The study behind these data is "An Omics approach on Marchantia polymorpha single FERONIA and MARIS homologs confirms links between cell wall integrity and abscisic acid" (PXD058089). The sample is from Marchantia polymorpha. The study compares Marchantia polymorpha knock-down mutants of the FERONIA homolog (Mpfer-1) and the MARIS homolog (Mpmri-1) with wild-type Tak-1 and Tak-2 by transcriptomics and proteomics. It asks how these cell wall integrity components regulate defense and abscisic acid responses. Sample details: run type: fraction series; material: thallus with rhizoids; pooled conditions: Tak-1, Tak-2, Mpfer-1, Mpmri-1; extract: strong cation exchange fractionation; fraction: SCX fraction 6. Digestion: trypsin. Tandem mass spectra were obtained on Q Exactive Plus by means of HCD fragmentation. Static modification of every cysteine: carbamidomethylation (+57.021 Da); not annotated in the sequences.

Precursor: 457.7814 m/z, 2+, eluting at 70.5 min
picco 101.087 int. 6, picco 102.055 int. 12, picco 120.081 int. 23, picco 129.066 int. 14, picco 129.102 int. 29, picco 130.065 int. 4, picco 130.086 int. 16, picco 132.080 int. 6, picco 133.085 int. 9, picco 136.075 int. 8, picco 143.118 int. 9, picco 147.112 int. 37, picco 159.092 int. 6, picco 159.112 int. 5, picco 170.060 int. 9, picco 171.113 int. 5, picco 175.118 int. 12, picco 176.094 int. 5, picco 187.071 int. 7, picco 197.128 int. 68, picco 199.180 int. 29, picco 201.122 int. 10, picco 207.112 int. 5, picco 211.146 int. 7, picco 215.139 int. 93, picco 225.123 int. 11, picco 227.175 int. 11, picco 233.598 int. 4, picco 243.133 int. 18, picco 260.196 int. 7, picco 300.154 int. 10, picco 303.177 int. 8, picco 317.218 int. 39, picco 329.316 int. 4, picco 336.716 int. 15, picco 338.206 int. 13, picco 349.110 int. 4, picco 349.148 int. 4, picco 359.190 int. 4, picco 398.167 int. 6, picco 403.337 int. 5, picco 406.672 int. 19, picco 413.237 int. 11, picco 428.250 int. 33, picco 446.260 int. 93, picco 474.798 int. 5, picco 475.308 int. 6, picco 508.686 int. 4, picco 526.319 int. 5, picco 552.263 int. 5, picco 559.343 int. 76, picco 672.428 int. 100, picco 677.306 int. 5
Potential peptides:
1. EILIEGLK 0.99
Modified residues: none
Elemental formula: C42H75N9O13
Theoretical neutral mass: 913.5484 Da
Mass error: -0.2 ppm
Share of listed intensity explained: 70%
Bond coverage: 6 of 7
Neutral mass: 913.548 Da
Order not fixed by the main ion series: E1-I2
What each peak is: 102.055 [a1], 129.102 [y1-18], 130.086 [y1-17], 143.118 [internal GL-28], 147.112 [y1], 171.113 [internal GL], 187.071 [internal EG], 199.180 [internal IL-28], 215.139 [a2], 225.123 [b2-18], 227.175 [internal IL], 243.133 [b2], 260.196 [y2], 300.154 [internal IEG], 317.218 [y3], 336.716 [y6^2+], 338.206 [b3-18], 413.237 [internal LIEG], 428.250 [y4-18], 446.260 [y4], 559.343 [y5], 672.428 [y6]